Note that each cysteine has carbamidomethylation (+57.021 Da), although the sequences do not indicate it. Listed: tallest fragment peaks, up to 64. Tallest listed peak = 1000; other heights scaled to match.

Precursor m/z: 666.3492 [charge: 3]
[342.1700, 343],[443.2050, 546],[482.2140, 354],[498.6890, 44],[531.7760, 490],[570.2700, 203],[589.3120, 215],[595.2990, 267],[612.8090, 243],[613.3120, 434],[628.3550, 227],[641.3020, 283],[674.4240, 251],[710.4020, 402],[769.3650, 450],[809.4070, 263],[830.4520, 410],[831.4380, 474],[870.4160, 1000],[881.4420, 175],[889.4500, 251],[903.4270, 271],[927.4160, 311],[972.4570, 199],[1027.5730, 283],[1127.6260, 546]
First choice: LGAFHDQTTPVIQHYAAK [90%]
Modified residues: none; Molecular formula: C91H137N25O26; Theoretical neutral mass: 1996.0167 Da; Precursor error: +4.6 ppm; Explained intensity: 45%; Backbone bonds with an ion: 5 of 17; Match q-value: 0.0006; From protein: adenylate kinase (CHLRE_12g557600v5, A0A2K3D5Q3); Protein's organism: Chlamydomonas reinhardtii; Observed mass: 1996.026 Da; Order not shown by the fragments: L1-D6, T9-V11, I12-Q13, H14-K18
Annotated peaks:
- 443.2050: int. HYAA
- 589.3120: y5
- 613.3120: a6
- 641.3020: b6
- 769.3650: b7
- 830.4520: y7
- 870.4160: b8
- 881.4420: b16-H2O^2
- 1127.6260: y10

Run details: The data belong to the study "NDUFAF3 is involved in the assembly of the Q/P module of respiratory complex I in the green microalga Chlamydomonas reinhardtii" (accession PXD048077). Origin (species): Chlamydomonas reinhardtii. Sample details: material: purified mitochondria; extract: immunoprecipitation eluate. Protease for the digest: trypsin. Spectra from Q Exactive.